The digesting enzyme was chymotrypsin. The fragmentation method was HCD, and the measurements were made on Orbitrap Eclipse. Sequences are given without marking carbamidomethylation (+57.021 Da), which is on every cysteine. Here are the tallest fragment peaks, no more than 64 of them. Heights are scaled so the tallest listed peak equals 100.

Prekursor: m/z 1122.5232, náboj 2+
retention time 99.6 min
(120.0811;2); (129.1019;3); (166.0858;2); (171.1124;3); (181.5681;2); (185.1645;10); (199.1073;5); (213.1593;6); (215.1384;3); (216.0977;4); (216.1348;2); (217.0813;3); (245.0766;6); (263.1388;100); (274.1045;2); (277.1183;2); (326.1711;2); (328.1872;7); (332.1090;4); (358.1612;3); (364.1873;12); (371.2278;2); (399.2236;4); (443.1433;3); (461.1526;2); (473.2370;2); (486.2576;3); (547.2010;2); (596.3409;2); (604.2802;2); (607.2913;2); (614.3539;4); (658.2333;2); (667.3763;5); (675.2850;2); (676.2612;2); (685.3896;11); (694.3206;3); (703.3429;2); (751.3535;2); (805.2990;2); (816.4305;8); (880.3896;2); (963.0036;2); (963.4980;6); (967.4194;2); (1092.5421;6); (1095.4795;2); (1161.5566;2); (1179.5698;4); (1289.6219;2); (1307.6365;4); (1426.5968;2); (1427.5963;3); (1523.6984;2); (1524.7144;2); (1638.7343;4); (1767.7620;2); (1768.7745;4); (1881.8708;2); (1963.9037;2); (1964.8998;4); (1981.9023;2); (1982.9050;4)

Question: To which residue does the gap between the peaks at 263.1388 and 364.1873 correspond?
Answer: The spacing of 101.0485 matches threonine (T), whose residue mass is 101.0477.

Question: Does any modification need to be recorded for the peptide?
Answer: No reportable modification.

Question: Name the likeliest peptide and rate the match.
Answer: LVDASKAMFESQSEDELTPF (prob. 99%)

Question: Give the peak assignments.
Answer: 166.0858 is y_1; 263.1388 is y_2; 364.1873 is y_3; 213.1593 is b_2; 328.1872 is b_3; 399.2236 is b_4; 486.2576 is b_5; 614.3539 is b_6; 685.3896 is b_7; 816.4305 is b_8; 963.4980 is b_9; 1092.5421 is b_10; 1179.5698 is b_11; 1307.6365 is b_12; 1523.6984 is b_14; 1638.7343 is b_15; 1767.7620 is b_16; 1981.9023 is b_18; 596.3409 is b_6-18; 667.3763 is b_7-18; 1161.5566 is b_11-18; 1289.6219 is b_12-18; 1963.9037 is b_18-18; 1964.8998 is b_18-17; 185.1645 is a_2; 371.2278 is a_4; 171.1124 is TP-28 internal; 199.1073 is TP internal; 215.1384 is LT internal; 216.0977 is SQ internal; 216.1348 is SK internal; 217.0813 is ES internal; 245.0766 is ED internal; 274.1045 is DAS internal; 277.1183 is FE internal; 332.1090 is SED internal; 358.1612 is DEL internal; 461.1526 is SEDE internal; 120.0811 is imm F; 1524.7144 is b_14 13C; 1768.7745 is b_16 13C; 1982.9050 is b_18 13C

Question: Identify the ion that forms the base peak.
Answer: The peak at m/z 263.1388 is y_2: the last 2 residues (PF), charge 1+.

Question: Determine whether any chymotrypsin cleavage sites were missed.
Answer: Missed cleavage count: 3; located after L1, F9 and L17.